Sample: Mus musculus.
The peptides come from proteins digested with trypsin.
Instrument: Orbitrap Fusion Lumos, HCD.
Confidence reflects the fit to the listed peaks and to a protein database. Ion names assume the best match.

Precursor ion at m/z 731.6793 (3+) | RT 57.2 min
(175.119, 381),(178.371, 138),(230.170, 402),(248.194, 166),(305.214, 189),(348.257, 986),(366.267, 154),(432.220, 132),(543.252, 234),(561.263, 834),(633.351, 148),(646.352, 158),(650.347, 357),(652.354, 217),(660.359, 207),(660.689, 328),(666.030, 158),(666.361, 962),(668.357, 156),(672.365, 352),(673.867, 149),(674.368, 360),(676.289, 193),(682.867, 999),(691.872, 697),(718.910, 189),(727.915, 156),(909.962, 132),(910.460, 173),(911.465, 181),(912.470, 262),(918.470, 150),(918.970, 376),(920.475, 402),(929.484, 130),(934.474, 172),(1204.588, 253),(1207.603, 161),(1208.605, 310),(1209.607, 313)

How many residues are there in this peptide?
Number of residues: 11.

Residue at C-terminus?
Arginine (R).

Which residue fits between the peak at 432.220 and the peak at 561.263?
A gap of 129.043 fits glutamate (E), residue mass 129.043.

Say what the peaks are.
175.12 -> y1 +R, 432.22 -> y3 +QE, 561.26 -> y4 +E, 676.29 -> y5 +D, 543.25 -> y4-18, 674.37 -> y8-98^2, 650.35 -> b3-98, 305.21 -> intact tag

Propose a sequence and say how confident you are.
  [TMTpro]-FT[Phospho]DT[Phospho]RK[TMTpro]DEQER, 99%

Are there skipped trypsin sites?
Cleavage did not occur after R5 and K6; the total is 2.

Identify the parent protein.
Elongation factor 2 (Eef2, P58252), residues 56 to 66.